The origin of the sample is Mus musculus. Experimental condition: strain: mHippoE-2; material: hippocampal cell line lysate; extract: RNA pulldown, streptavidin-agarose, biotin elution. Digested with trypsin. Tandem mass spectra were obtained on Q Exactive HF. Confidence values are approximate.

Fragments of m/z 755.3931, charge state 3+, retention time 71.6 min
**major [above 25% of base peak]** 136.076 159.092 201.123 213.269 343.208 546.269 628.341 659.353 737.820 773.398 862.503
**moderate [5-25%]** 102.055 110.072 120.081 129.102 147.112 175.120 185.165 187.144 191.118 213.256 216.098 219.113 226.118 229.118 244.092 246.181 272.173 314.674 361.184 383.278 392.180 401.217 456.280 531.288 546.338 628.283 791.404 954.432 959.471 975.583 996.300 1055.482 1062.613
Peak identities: 147.112 [y1], 246.181 [y2], 862.503 [y7], 975.583 [y8], 1062.613 [y9], 546.269 [b4], 659.353 [b5], 773.398 [b6], 129.102 [y1-18], 456.280 [y4-17], 1055.482 [b9-18], 102.055 [imm. E], 120.081 [imm. F]
Leading candidate: RM(ox)EIINEGNESIEFIQVVK (prob. 99%)
PTMs: oxidation on M2
Elemental formula: C98H162N26O33S
Monoisotopic mass: 2263.1518 Da
Backbone bonds with an ion: 8 of 18
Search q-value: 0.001